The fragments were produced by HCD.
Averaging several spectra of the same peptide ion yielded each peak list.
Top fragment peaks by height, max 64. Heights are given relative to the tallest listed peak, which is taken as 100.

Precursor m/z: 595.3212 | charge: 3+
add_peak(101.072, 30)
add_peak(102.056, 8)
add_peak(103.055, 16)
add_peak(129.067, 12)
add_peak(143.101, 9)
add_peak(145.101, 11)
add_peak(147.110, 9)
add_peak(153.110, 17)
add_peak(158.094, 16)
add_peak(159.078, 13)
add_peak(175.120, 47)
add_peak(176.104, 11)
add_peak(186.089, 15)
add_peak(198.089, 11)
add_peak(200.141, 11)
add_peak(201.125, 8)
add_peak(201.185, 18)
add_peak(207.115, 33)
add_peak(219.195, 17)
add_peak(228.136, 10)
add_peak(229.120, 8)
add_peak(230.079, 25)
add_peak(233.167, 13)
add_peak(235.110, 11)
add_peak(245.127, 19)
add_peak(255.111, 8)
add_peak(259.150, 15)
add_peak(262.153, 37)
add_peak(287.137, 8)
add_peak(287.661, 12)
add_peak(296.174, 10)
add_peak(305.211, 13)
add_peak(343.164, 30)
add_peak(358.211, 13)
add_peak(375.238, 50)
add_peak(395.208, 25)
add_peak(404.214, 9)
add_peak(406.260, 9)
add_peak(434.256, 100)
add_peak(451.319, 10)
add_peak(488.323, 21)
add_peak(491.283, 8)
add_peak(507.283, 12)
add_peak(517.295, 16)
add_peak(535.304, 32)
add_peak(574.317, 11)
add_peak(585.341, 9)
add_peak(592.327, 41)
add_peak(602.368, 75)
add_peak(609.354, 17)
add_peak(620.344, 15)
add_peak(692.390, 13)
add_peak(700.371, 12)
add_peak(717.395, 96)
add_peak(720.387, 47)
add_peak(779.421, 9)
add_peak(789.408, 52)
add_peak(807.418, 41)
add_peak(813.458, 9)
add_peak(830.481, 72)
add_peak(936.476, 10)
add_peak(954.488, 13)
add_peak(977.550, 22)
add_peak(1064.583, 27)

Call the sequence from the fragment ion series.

Charge 3+ and m/z 595.3212 put the neutral mass of the precursor at 1782.942 Da.

y ions read from the C-terminal end; the starting point is water plus a proton (19.018):
y1 175.120: +156.102 = R
y2 262.153: +87.033 = S
y3 375.238: +113.085 = L/I
y4 488.323: +113.085 = L/I
y5 602.368: +114.045 = N
y6 717.395: +115.027 = D
y7 830.481: +113.086 = L/I
y8 977.550: +147.069 = F
y9 1064.583: +87.033 = S
What is left from the last y ion to MH+: 719.37 = an open gap

b series, reading in from the N-terminus, initial value a proton (1.007):
b1 434.256: +433.249 = E with the terminal +304.21
b2 535.304: +101.048 = T
b3 592.327: +57.023 = G
b4 720.387: +128.060 = Q
b5 807.418: +87.031 = S
b6 954.488: +147.070 = F

For the matched peptide, [iTRAQ8plex]-ETGQSFLDNILSR, the calculated mass is 1782.942 Da. Caveat: nothing in these steps tells L from I.

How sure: confident, 99%
Interpreted peaks: y1 at 175.120, y2 at 262.153, y3 at 375.238, y4 at 488.323, y5 at 602.368, y6 at 717.395, y7 at 830.481, y8 at 977.550, y9 at 1064.583, b1 at 434.256, b2 at 535.304, b3 at 592.327, b4 at 720.387, b5 at 807.418, b6 at 954.488, y1-NH3 at 158.094, y2-NH3 at 245.127, y3-NH3 at 358.211, y5-NH3 at 585.341, y6-NH3 at 700.371, y7-NH3 at 813.458, b2-H2O at 517.295, b3-H2O at 574.317, b5-H2O at 789.408, b6-H2O at 936.476, a1 at 406.260, a4 at 692.390, a5 at 779.421, int(TG) at 159.078, int(GQ) at 186.089, int(NI-CO) at 200.141, int(LS) at 201.125, int(SF-CO) at 207.115, int(NI) at 228.136, int(LD) at 229.120, int(DN) at 230.079, int(SF) at 235.110, int(TGQ) at 287.137, int(LDN) at 343.164, immonium Q at 101.072, immonium E at 102.056, tag ion at 305.211